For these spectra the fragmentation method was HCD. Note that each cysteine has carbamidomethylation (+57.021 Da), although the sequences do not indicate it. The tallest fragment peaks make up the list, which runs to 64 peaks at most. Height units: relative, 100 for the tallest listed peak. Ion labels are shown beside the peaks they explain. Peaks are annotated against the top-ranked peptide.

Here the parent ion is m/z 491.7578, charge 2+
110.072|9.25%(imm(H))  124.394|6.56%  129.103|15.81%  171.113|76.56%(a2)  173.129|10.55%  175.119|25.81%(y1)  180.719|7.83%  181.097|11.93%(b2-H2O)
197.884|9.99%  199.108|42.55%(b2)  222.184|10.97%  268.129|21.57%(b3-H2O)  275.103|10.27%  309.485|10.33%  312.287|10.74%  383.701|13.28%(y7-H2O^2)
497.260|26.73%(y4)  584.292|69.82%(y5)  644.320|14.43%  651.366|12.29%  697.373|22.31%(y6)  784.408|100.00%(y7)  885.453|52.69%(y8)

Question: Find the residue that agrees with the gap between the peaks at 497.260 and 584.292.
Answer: The distance between the peaks is 87.032, which fits the residue mass of serine (S), 87.032.

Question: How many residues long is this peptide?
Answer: 9 residues in total.

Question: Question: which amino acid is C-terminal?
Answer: R, that is, arginine.

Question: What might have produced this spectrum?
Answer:
1. PTSLSGQHR - near certain